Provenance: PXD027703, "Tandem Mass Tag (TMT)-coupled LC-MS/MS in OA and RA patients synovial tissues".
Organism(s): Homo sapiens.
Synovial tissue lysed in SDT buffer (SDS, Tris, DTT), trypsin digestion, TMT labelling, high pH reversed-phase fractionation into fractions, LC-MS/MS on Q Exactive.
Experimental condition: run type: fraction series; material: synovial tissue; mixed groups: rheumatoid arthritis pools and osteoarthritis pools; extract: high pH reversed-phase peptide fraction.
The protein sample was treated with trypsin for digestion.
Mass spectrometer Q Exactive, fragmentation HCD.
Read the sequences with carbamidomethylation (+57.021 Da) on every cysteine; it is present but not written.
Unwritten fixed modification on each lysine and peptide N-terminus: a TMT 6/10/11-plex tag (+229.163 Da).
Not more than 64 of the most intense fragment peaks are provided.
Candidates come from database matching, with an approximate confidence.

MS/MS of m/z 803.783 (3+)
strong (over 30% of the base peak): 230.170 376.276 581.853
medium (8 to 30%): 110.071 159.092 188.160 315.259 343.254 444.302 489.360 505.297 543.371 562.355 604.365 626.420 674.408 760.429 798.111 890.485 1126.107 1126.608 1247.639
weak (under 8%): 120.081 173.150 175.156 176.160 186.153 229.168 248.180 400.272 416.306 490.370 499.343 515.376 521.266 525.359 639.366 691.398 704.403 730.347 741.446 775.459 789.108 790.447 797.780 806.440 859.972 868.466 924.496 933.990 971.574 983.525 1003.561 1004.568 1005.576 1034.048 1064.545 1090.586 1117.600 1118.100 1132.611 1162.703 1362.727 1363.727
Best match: LTVMTDLEDKNEWK
Confidence: 0.99
Not ruled out: none close
Modifications: only the fixed ones | Elemental formula: C99[13C]12H180N21[15N]3O32S | Backbone bonds with an ion: 12 of 13 | From protein: Vesicular integral-membrane protein VIP36 (LMAN2, Q12907) | Protein positions: 224-237 | Species: Homo sapiens | Observed mass: 2408.327 Da | Order taken from the database: K10-N11
Annotation:
376.276	y_1
562.355	y_2
691.398	y_3
1162.703	y_5
581.853	y_5++
639.366	y_6++
760.429	y_8++
868.466	y_10++
933.990	y_11++
983.525	y_12++
1034.048	y_13++
343.254	b_1
444.302	b_2
543.371	b_3
674.408	b_4
775.459	b_5
890.485	b_6
1003.561	b_7
1132.611	b_8
1247.639	b_9
859.972	b_11++
924.496	b_12++
525.359	b_3-H2O
315.259	a_1
416.306	a_2
515.376	a_3
797.780	prec-H2O+++
798.111	prec-NH3+++
159.092	immonium W
230.170	cleaved tag